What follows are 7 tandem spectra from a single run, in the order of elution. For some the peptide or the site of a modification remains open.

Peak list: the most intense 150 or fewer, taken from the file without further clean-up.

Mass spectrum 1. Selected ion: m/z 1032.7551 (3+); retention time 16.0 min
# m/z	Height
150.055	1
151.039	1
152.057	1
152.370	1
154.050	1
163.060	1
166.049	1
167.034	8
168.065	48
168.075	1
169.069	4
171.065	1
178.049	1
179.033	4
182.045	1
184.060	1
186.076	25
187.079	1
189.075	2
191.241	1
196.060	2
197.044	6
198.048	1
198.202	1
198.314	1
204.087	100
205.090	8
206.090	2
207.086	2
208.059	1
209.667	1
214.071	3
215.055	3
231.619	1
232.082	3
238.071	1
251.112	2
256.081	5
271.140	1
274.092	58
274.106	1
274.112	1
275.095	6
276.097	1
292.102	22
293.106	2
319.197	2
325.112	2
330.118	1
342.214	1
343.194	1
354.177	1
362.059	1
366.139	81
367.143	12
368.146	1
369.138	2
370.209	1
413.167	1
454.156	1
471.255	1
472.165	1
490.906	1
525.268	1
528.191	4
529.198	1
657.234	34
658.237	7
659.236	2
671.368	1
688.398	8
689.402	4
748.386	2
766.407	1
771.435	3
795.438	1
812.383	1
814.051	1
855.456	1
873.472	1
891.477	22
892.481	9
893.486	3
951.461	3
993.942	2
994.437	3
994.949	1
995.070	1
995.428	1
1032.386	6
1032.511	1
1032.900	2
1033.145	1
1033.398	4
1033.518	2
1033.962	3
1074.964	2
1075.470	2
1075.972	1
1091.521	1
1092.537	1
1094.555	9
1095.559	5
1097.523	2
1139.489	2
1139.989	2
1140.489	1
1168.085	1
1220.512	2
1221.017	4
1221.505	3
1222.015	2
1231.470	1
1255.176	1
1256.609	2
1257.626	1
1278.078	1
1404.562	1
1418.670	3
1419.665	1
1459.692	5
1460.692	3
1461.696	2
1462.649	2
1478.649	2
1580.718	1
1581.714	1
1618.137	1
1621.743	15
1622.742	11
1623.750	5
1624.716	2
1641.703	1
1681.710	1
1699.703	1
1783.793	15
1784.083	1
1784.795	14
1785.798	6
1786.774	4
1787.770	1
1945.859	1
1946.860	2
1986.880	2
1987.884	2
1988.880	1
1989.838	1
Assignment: none found

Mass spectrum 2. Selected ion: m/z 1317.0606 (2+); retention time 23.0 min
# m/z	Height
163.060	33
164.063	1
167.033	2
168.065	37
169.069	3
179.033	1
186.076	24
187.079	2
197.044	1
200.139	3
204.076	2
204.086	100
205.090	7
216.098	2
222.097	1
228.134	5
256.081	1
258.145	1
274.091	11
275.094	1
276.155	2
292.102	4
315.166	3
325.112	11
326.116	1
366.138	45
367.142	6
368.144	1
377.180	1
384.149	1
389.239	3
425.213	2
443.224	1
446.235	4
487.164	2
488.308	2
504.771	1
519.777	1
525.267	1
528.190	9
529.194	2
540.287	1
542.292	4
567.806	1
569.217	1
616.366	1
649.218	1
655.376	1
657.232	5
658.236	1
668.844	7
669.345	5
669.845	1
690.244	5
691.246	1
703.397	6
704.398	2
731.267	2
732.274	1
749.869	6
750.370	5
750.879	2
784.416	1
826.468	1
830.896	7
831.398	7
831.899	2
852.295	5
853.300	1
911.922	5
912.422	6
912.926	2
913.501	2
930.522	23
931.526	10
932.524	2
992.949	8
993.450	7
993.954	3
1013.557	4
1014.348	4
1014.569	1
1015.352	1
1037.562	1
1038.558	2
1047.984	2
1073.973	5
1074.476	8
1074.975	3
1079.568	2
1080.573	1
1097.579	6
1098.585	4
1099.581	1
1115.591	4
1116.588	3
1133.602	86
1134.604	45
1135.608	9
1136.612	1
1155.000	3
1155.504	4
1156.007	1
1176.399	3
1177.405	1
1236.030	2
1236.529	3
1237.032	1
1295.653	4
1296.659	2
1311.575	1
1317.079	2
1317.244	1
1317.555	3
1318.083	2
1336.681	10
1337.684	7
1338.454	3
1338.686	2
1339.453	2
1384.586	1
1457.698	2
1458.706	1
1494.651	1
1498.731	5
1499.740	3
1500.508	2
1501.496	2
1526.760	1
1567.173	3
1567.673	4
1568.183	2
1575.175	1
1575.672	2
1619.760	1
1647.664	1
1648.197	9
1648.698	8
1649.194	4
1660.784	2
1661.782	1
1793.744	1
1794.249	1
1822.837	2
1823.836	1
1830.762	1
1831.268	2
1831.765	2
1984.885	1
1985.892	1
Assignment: NISQVLEK carrying about 1703 Da of N-glycan of unsettled composition
Probability: 0.90
Interpreted peaks: y2 at 276.155 | y3 at 389.239 | y4 at 488.308 | y5 at 616.366 | y6 at 703.397 | b2 at 228.134 | b3 at 315.166 | b4 at 443.224 | b5 at 542.292 | b6 at 655.376 | b7 at 784.416 | y2-H2O at 258.145 | b4-H2O at 425.213 | b5-NH3 at 525.267 | a2 at 200.139 | oxonium HexNAc-2H2O at 168.065 | oxonium HexNAc-H2O at 186.076 | oxonium HexNAc at 204.086 | oxonium HexHexNAc at 366.138 | oxonium Hex2HexNAc at 528.190 | Y2²⁺ at 668.844 | Y3²⁺ at 749.869 | Y4²⁺ at 830.896 | Y5²⁺ at 911.922 | Y0 at 930.522 | Y1 at 1133.602 | Y2 at 1336.681 | Y3 at 1498.731 | Y4 at 1660.784 | Y5 at 1822.837 | internal SQ at 216.098 | oxonium HexNAc-2H2O+i at 169.069 | oxonium HexNAc-H2O+i at 187.079 | oxonium HexNAc+i at 205.090 | oxonium HexHexNAc+i at 367.142 | oxonium HexHexNAc+2i at 368.144 | oxonium Hex2HexNAc+i at 529.194 | Y2²⁺+i at 669.345 | Y2²⁺+2i at 669.845 | y6+i at 704.398 | Y3²⁺+i at 750.370 | Y3²⁺+2i at 750.879 | Y4²⁺+i at 831.398 | Y4²⁺+2i at 831.899 | Y5²⁺+i at 912.422 | Y5²⁺+2i at 912.926 | Y0+i at 931.526 | Y0+2i at 932.524 | Y1+i at 1134.604 | Y1+2i at 1135.608 | Y1+3i at 1136.612 | Y2+i at 1337.684 | Y2+2i at 1338.686 | Y3+i at 1499.740 | Y4+i at 1661.782 | Y5+i at 1823.836

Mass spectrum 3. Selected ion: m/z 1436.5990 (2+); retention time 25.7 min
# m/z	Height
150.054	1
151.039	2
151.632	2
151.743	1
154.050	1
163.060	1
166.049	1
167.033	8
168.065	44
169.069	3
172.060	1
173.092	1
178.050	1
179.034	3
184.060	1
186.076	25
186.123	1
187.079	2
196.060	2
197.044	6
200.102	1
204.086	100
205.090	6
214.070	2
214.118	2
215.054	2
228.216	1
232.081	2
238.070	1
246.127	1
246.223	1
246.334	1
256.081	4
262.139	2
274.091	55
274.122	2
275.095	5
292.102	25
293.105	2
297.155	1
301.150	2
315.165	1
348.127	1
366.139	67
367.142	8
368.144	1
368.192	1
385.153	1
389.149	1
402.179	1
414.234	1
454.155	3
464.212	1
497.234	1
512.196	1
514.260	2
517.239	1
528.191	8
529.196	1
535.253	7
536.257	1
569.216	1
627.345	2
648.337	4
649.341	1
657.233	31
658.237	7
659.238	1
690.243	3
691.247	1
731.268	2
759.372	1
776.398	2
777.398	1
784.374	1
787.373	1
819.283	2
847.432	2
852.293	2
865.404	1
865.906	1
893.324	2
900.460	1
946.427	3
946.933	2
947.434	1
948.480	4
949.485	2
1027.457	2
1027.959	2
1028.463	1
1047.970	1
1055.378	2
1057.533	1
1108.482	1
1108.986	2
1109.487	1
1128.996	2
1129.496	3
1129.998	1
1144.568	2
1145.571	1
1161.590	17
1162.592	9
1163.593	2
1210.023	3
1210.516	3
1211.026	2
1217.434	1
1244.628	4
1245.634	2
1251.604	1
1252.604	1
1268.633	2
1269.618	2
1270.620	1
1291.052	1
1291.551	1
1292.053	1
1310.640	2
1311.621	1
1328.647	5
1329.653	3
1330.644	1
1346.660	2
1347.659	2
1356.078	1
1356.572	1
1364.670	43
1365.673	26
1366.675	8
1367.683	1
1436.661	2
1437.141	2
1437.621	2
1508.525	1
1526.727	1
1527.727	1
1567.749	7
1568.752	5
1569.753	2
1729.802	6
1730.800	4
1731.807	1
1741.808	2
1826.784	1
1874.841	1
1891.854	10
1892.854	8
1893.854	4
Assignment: NVTAQIC(cam)IDK, glycosylated (about 1711 Da of glycan, composition uncertain)
Probability: 0.90
Interpreted peaks: y2 at 262.139 | y4 at 535.253 | y5 at 648.337 | y6 at 776.398 | y7 at 847.432 | y8 at 948.480 | b2 at 214.118 | b5 at 514.260 | b6 at 627.345 | b7 at 787.373 | y4-H2O at 517.239 | y6-NH3 at 759.372 | b3-H2O at 297.155 | b4-H2O at 368.192 | a2 at 186.123 | oxonium HexNAc-2H2O at 168.065 | oxonium HexNAc-H2O at 186.076 | oxonium HexNAc at 204.086 | oxonium NeuAc-H2O at 274.091 | oxonium NeuAc at 292.102 | oxonium HexHexNAc at 366.139 | oxonium Hex2HexNAc at 528.191 | oxonium HexHexNAcNeuAc at 657.233 | Y2²⁺ at 784.374 | Y3²⁺ at 865.404 | Y4²⁺ at 946.427 | Y5²⁺ at 1027.457 | Y0 at 1161.590 | Y1 at 1364.670 | Y2 at 1567.749 | Y3 at 1729.802 | Y4 at 1891.854 | internal TA at 173.092 | internal AQ at 200.102 | internal IC(cam)-CO at 246.127 | internal IC(cam) at 274.122 | internal TAQ at 301.150 | internal C(cam)ID at 389.149 | internal QIC(cam) at 402.179 | internal TAQI at 414.234 | oxonium HexNAc-2H2O+i at 169.069 | oxonium HexNAc-H2O+i at 187.079 | oxonium HexNAc+i at 205.090 | oxonium NeuAc-H2O+i at 275.095 | oxonium NeuAc+i at 293.105 | oxonium HexHexNAc+i at 367.142 | oxonium HexHexNAc+2i at 368.144 | oxonium Hex2HexNAc+i at 529.196 | y4+i at 536.257 | y5+i at 649.341 | oxonium HexHexNAcNeuAc+i at 658.237 | oxonium HexHexNAcNeuAc+2i at 659.238 | y6+i at 777.398 | Y3²⁺+i at 865.906 | Y4²⁺+i at 946.933 | Y4²⁺+2i at 947.434 | y8+i at 949.485 | Y5²⁺+i at 1027.959 | Y5²⁺+2i at 1028.463 | Y0+i at 1162.592 | Y0+2i at 1163.593 | Y1+i at 1365.673 | Y1+2i at 1366.675 | Y1+3i at 1367.683 | Y2+i at 1568.752 | Y2+2i at 1569.753 | Y3+i at 1730.800 | Y3+2i at 1731.807 | Y4+i at 1892.854 | Y4+2i at 1893.854

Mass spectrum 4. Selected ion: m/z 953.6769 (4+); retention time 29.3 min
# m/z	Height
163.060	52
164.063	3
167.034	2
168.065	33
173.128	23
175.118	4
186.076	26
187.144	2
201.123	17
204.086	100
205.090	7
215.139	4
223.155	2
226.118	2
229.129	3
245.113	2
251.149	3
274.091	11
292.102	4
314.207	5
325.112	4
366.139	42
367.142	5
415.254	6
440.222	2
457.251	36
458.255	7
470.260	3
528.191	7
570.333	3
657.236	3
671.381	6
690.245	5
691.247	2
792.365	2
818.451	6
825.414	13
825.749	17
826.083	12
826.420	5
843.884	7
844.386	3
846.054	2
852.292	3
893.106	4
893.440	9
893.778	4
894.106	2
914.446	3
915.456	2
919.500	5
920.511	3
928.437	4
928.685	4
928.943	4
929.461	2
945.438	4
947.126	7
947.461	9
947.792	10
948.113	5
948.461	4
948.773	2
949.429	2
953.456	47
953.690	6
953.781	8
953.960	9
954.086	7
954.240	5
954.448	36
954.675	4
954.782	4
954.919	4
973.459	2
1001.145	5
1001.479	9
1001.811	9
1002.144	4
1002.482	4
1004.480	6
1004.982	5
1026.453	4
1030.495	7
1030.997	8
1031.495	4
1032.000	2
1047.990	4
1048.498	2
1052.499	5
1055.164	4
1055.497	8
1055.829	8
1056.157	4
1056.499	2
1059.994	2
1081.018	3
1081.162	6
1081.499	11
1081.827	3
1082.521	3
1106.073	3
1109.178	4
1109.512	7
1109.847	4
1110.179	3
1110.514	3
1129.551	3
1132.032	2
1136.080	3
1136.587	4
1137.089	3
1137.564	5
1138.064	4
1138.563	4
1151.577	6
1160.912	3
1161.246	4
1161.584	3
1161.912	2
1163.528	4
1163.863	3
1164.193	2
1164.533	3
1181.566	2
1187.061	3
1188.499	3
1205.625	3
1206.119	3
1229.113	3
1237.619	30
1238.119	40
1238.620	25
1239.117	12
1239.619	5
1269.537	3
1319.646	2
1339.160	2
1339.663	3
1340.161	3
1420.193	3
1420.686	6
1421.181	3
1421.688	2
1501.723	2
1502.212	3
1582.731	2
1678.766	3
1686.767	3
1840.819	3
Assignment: TVLTPATNHM(ox)GNVTFTIPANR, glycosylated (about 1541 Da of glycan, composition uncertain)
Probability: 0.90
Interpreted peaks: y1 at 175.118 | y4 at 457.251 | y4²⁺ at 229.129 | y5 at 570.333 | y6 at 671.381 | y7 at 818.451 | y8 at 919.500 | b2 at 201.123 | b3 at 314.207 | b4 at 415.254 | b10 at 1082.521 | y4-NH3 at 440.222 | a2 at 173.128 | oxonium HexNAc-2H2O at 168.065 | oxonium HexNAc-H2O at 186.076 | oxonium HexNAc at 204.086 | oxonium HexHexNAc at 366.139 | oxonium Hex2HexNAc at 528.191 | Y1³⁺ at 825.414 | Y2³⁺ at 893.106 | Y3³⁺ at 947.126 | Y4³⁺ at 1001.145 | Y5³⁺ at 1055.164 | Y0²⁺ at 1136.080 | Y1²⁺ at 1237.619 | Y2²⁺ at 1339.160 | Y3²⁺ at 1420.193 | internal LT-CO at 187.144 | internal LT at 215.139 | oxonium HexNAc+i at 205.090 | oxonium HexHexNAc+i at 367.142 | y4+i at 458.255 | Y1³⁺+i at 825.749 | Y1³⁺+2i at 826.083 | Y1³⁺+3i at 826.420 | Y2³⁺+i at 893.440 | Y2³⁺+2i at 893.778 | Y2³⁺+3i at 894.106 | y8+i at 920.511 | Y3³⁺+i at 947.461 | Y3³⁺+2i at 947.792 | Y4³⁺+i at 1001.479 | Y4³⁺+2i at 1001.811 | Y4³⁺+3i at 1002.144 | Y5³⁺+i at 1055.497 | Y5³⁺+2i at 1055.829 | Y5³⁺+3i at 1056.157 | Y0²⁺+i at 1136.587 | Y0²⁺+2i at 1137.089 | Y1²⁺+i at 1238.119 | Y1²⁺+2i at 1238.620 | Y1²⁺+3i at 1239.117 | Y2²⁺+i at 1339.663 | Y2²⁺+2i at 1340.161 | Y3²⁺+i at 1420.686 | Y3²⁺+2i at 1421.181 | Y3²⁺+3i at 1421.688

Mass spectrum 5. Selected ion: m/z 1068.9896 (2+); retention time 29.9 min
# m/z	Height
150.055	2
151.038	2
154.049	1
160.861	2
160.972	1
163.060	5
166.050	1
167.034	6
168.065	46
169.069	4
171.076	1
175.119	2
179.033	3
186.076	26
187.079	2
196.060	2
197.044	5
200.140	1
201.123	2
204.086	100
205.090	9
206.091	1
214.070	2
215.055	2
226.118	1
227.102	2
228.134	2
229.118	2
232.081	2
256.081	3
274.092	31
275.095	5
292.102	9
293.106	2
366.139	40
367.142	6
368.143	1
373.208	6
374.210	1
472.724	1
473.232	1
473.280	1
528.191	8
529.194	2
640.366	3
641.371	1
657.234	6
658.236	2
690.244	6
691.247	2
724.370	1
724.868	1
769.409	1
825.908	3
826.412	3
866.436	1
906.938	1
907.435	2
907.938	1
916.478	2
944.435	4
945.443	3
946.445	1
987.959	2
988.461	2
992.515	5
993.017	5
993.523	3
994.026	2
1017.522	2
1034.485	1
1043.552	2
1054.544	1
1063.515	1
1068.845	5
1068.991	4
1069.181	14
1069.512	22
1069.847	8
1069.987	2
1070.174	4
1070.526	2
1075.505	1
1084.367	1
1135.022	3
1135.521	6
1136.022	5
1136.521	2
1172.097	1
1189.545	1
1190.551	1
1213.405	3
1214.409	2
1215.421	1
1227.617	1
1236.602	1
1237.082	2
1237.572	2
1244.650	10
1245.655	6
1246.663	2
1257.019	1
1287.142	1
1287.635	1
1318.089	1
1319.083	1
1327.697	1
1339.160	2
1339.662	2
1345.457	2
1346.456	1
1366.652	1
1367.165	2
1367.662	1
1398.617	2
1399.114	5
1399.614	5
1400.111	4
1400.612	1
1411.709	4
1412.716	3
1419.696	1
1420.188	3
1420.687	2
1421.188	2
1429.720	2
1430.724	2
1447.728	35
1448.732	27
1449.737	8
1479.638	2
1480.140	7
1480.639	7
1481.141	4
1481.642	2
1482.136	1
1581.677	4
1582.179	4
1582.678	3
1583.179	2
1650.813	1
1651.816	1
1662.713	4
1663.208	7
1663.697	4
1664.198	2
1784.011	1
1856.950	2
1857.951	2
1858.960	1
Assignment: NLTFEGPLPEK plus an N-glycan near 892 Da; its composition is open
Probability: 0.90
Interpreted peaks: y3 at 373.208 | y6 at 640.366 | y7 at 769.409 | y8 at 916.478 | y9 at 1017.522 | b2 at 228.134 | a2 at 200.140 | oxonium HexNAc-2H2O at 168.065 | oxonium HexNAc-H2O at 186.076 | oxonium HexNAc at 204.086 | oxonium HexHexNAc at 366.139 | oxonium Hex2HexNAc at 528.191 | Y1²⁺ at 724.370 | Y2²⁺ at 825.908 | Y3²⁺ at 906.938 | Y4²⁺ at 987.959 | Y0 at 1244.650 | Y1 at 1447.728 | Y2 at 1650.813 | prec²⁺ at 1068.991 | internal PE at 227.102 | oxonium HexNAc-2H2O+i at 169.069 | oxonium HexNAc-H2O+i at 187.079 | oxonium HexNAc+i at 205.090 | oxonium HexNAc+2i at 206.091 | oxonium HexHexNAc+i at 367.142 | oxonium HexHexNAc+2i at 368.143 | y3+i at 374.210 | oxonium Hex2HexNAc+i at 529.194 | y6+i at 641.371 | Y1²⁺+i at 724.868 | Y2²⁺+i at 826.412 | Y3²⁺+i at 907.435 | Y3²⁺+2i at 907.938 | Y4²⁺+i at 988.461 | Y0+i at 1245.655 | Y0+2i at 1246.663 | Y1+i at 1448.732 | Y1+2i at 1449.737 | Y2+i at 1651.816

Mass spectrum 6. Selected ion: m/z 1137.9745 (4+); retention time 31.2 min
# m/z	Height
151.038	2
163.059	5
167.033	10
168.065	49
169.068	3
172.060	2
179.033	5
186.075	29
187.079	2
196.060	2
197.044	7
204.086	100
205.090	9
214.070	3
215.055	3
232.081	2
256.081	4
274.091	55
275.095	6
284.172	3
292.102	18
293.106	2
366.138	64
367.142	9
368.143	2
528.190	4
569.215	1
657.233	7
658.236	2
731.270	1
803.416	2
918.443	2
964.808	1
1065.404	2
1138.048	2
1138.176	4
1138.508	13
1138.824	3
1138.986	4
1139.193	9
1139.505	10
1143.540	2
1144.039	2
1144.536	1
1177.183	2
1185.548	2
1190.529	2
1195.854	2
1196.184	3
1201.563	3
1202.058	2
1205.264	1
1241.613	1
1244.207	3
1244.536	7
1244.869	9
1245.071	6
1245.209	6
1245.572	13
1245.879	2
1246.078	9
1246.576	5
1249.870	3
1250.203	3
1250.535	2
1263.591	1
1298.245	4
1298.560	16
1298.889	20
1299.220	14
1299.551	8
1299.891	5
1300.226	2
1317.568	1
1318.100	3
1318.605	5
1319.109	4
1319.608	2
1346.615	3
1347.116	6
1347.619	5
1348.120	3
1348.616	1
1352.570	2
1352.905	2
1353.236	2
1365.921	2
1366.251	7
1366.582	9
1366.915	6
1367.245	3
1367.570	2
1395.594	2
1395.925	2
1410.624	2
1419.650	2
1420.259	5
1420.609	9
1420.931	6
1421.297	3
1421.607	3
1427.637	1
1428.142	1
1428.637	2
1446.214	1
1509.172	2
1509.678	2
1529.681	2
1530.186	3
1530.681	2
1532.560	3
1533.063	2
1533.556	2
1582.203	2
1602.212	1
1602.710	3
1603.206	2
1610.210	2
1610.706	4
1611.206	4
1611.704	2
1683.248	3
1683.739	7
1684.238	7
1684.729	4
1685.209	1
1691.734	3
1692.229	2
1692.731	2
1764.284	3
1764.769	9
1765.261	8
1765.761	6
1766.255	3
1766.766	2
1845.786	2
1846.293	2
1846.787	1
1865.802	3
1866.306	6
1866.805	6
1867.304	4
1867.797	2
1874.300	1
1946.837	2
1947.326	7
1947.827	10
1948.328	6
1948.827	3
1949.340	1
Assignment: C(cam)GLSQSQGN(HexNAc5Hex5Fuc1NeuAc1)LSHVDWFSVHK
Probability: 0.90
Theoretical neutral mass: 4547.8791 Da; Precursor error: -2.2 ppm; Order taken from the database: C1-L10, S11-V13, W15-V18, H19-K20
Interpreted peaks: y2 at 284.172 | y6 at 803.416 | y7 at 918.443 | y10 at 1241.613 | oxonium HexNAc-2H2O at 168.065 | oxonium HexNAc-H2O at 186.075 | oxonium HexNAc at 204.086 | oxonium NeuAc-H2O at 274.091 | oxonium NeuAc at 292.102 | oxonium HexHexNAc at 366.138 | oxonium Hex2HexNAc at 528.190 | oxonium HexHexNAcNeuAc at 657.233 | Y0²⁺ at 1143.540 | Y1²⁺ at 1245.071 | Y1+Fuc²⁺ at 1318.100 | Y2²⁺ at 1346.615 | Y2+Fuc²⁺ at 1419.650 | Y3²⁺ at 1427.637 | oxonium HexNAc-2H2O+i at 169.068 | oxonium HexNAc-H2O+i at 187.079 | oxonium HexNAc+i at 205.090 | oxonium NeuAc-H2O+i at 275.095 | oxonium NeuAc+i at 293.106 | oxonium HexHexNAc+i at 367.142 | oxonium HexHexNAc+2i at 368.143 | oxonium HexHexNAcNeuAc+i at 658.236 | Y0²⁺+i at 1144.039 | Y0²⁺+2i at 1144.536 | Y1²⁺+i at 1245.572 | Y1²⁺+2i at 1246.078 | Y1²⁺+3i at 1246.576 | Y1+Fuc²⁺+i at 1318.605 | Y1+Fuc²⁺+2i at 1319.109 | Y1+Fuc²⁺+3i at 1319.608 | Y2²⁺+i at 1347.116 | Y2²⁺+2i at 1347.619 | Y2²⁺+3i at 1348.120 | Y3²⁺+i at 1428.142 | Y3²⁺+2i at 1428.637

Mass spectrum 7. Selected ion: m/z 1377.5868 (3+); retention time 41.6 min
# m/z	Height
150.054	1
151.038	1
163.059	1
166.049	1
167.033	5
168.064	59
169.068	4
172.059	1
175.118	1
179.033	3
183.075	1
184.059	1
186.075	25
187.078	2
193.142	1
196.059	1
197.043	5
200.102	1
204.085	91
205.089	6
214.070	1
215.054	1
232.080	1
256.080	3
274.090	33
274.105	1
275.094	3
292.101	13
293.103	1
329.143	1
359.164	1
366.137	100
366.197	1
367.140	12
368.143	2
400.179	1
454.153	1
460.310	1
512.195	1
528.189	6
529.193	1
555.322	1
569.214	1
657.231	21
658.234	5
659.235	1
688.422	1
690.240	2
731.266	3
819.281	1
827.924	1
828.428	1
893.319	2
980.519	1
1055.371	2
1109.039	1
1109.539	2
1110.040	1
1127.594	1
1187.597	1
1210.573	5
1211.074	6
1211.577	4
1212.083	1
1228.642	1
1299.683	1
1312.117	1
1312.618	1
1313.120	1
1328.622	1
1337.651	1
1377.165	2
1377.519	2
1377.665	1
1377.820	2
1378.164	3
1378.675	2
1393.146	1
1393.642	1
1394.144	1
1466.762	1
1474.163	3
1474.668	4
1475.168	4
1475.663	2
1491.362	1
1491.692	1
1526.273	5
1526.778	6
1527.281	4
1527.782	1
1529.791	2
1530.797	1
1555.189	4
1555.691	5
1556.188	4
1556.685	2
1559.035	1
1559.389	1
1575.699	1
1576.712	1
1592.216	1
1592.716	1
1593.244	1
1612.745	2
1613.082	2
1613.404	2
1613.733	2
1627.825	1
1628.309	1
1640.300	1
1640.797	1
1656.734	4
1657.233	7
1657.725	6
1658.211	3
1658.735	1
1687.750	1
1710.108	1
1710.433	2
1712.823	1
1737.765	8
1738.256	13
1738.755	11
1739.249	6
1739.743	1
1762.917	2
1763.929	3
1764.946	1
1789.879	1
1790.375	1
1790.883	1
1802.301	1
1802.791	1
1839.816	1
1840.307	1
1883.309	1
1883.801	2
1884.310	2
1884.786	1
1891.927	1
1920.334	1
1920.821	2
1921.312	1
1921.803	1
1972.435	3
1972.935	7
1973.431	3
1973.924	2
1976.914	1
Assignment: AQEALSM(ox)GN(HexNAc4Hex5NeuAc1)ATFYEVESILK
Probability: 0.90
Theoretical neutral mass: 4129.7441 Da; Precursor error: -1.3 ppm; Order taken from the database: A1-Q2, E3-A4, L5-F12, Y13-E16, S17-K20
Interpreted peaks: y4 at 460.310 | y8 at 980.519 | b2 at 200.102 | b4 at 400.179 | oxonium HexNAc-2H2O at 168.064 | oxonium HexNAc-H2O at 186.075 | oxonium HexNAc at 204.085 | oxonium NeuAc-H2O at 274.090 | oxonium NeuAc at 292.101 | oxonium HexHexNAc at 366.137 | oxonium Hex2HexNAc at 528.189 | oxonium HexHexNAcNeuAc at 657.231 | Y0²⁺ at 1109.039 | Y1²⁺ at 1210.573 | Y2²⁺ at 1312.117 | Y4²⁺ at 1474.163 | Y5²⁺ at 1555.189 | internal QEA at 329.143 | oxonium HexNAc-2H2O+i at 169.068 | oxonium HexNAc-H2O+i at 187.078 | oxonium HexNAc+i at 205.089 | oxonium NeuAc-H2O+i at 275.094 | oxonium NeuAc+i at 293.103 | oxonium HexHexNAc+i at 367.140 | oxonium HexHexNAc+2i at 368.143 | oxonium Hex2HexNAc+i at 529.193 | oxonium HexHexNAcNeuAc+i at 658.234 | oxonium HexHexNAcNeuAc+2i at 659.235 | Y0²⁺+i at 1109.539 | Y0²⁺+2i at 1110.040 | Y1²⁺+i at 1211.074 | Y1²⁺+2i at 1211.577 | Y1²⁺+3i at 1212.083 | Y2²⁺+i at 1312.618 | Y2²⁺+2i at 1313.120 | Y4²⁺+i at 1474.668 | Y4²⁺+2i at 1475.168 | Y4²⁺+3i at 1475.663 | Y5²⁺+i at 1555.691 | Y5²⁺+2i at 1556.188 | Y5²⁺+3i at 1556.685

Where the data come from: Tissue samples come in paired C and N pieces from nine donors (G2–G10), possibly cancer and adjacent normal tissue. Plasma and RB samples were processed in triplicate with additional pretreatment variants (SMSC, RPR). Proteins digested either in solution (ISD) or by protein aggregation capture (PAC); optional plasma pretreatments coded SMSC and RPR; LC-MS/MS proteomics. The peptides come from proteins digested with trypsin. The data were collected using HCD fragmentation.